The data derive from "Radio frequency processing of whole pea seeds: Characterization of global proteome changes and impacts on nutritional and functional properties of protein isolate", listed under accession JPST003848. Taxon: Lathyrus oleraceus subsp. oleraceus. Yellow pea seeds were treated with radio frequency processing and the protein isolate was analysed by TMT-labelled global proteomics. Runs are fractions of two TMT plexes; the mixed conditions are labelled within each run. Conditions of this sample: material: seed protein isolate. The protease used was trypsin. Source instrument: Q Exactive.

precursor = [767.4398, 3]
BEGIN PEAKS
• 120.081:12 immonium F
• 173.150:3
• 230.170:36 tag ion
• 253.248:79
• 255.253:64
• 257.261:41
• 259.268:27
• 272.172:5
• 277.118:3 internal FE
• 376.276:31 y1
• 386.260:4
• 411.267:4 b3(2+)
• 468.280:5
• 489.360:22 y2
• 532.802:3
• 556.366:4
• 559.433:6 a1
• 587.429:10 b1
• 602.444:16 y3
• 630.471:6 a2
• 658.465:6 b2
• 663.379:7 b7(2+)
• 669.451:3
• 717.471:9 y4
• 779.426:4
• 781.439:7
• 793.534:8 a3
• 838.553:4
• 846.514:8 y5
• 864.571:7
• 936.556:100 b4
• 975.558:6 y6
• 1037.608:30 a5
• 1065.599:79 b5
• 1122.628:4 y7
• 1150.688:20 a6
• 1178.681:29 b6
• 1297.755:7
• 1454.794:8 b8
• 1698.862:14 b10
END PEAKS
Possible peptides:
  [+229.1629]-K[+229.1629]AYDELFEEDLLK[+229.1629] (confidence 99%)
PTMs: a TMT 6/10/11-plex tag on the N-terminus, a TMT 6/10/11-plex tag on K1 and a TMT 6/10/11-plex tag on K13
Protein: Annexin (KIW84_056064, A0A9D4WX61)
Measured neutral mass: 2299.298 Da